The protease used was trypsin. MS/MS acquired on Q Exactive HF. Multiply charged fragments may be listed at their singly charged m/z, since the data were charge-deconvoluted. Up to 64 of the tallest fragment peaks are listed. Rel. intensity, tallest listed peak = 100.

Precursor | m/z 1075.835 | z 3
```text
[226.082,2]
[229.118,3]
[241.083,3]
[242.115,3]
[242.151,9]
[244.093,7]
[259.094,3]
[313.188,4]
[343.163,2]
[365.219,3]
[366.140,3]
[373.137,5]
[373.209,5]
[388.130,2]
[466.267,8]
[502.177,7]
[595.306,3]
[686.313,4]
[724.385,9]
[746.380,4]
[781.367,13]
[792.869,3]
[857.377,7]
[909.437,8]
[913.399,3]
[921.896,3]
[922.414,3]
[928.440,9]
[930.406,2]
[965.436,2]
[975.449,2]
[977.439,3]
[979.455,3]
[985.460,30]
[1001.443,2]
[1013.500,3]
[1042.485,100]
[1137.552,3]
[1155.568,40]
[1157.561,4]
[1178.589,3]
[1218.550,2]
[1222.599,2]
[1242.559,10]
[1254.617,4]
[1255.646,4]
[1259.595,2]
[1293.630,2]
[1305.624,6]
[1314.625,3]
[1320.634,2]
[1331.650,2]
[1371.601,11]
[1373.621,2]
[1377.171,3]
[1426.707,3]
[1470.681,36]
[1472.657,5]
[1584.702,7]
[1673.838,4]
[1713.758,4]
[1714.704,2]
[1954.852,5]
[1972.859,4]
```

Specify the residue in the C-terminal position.
Lysine (K).

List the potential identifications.
LQAYLEEHEEEVNEEEVLGGFGEETFAK
Confidence: high, 99%

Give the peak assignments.
| m/z | ion |
|---|---|
| 226.082 | internal NE-H2O |
| 229.118 | internal EV |
| 241.083 | internal EE-H2O |
| 242.151 | b2 |
| 244.093 | internal NE |
| 259.094 | internal EE |
| 313.188 | b3 |
| 343.163 | internal EVN |
| 365.219 | y3 |
| 373.137 | internal NEE |
| 466.267 | y4 |
| 502.177 | internal NEEE |
| 595.306 | y5 |
| 686.313 | b11++ |
| 781.367 | y7 |
| 792.869 | b13++ |
| 857.377 | b14++ |
| 913.399 | b15-NH3++ |
| 921.896 | b15++ |
| 928.440 | y8 |
| 977.439 | b16-H2O++ |
| 985.460 | y9 |
| 1042.485 | y10 |
| 1137.552 | y11-H2O |
| 1155.568 | y11 |
| 1242.559 | b10 |
| 1254.617 | y12 |
| 1371.601 | b11 |
| 1470.681 | b12 |
| 1584.702 | b13 |
| 1713.758 | b14 |
| 1954.852 | b16-NH3 |

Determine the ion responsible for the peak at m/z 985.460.
The m/z 985.460 peak is y9, meaning the last 9 residues (GFGEETFAK), charge 1+.

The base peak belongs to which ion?
Identity of m/z 1042.485: y10 - the last 10 residues (GGFGEETFAK), charge 1+.